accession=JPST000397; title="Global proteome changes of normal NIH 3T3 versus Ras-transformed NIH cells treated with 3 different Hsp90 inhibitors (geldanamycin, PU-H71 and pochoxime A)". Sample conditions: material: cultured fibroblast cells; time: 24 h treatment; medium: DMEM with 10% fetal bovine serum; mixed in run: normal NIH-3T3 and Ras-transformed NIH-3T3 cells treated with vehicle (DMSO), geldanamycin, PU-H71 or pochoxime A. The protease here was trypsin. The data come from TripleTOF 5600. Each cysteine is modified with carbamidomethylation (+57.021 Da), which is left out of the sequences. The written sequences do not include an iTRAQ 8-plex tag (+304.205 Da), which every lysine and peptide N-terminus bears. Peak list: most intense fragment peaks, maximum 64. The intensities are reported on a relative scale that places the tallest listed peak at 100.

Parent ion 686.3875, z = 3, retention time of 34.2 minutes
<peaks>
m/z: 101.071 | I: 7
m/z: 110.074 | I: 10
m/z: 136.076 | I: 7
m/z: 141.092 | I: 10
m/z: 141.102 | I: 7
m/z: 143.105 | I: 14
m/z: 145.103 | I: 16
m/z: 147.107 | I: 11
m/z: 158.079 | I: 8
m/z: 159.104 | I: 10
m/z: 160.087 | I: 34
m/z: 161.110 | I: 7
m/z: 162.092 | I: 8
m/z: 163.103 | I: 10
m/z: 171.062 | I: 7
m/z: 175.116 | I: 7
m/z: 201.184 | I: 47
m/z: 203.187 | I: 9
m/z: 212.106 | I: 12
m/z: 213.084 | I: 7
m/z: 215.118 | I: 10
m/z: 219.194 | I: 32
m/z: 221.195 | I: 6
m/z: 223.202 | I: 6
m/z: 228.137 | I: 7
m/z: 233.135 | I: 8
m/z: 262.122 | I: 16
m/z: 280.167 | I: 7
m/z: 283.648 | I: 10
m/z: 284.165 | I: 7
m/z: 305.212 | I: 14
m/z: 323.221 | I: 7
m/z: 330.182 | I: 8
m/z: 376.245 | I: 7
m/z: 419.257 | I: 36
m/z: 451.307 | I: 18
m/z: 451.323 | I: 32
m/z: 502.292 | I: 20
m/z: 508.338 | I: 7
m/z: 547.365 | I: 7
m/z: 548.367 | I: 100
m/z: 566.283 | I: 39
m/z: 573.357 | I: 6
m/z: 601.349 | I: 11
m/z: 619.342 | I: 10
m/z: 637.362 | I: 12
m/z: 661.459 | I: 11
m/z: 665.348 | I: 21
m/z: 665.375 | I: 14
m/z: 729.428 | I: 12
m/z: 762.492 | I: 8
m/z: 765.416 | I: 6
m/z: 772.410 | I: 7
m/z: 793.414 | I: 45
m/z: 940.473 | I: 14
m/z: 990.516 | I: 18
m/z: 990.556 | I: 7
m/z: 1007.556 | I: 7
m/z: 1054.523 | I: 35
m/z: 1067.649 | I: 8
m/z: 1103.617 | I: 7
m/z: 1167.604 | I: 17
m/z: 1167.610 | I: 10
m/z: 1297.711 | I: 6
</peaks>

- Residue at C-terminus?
  K, lysine.

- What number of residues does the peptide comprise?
  Residue count: 12.

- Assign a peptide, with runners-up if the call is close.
  NM(ox)VQFNLQTLPK, secure

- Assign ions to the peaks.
  101.071	imm(Q)
305.212	intact tag
419.257	b1
451.323	y1
502.292	b2-CH4SO
548.367	y2
566.283	b2
637.362	a3
661.459	y3
665.348	b3
762.492	y4
765.416	a4
793.414	b4
940.473	b5
1054.523	b6
1167.610	b7

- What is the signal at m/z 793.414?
  You are looking at b4 at m/z 793.414, which corresponds to the first 4 residues (NMVQ), charge 1+.

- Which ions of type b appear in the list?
  b1, b2, b3, b4, b5, b6 and b7.

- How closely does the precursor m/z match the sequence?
  Against the calculated m/z of 686.3940, the error is -9.4 ppm.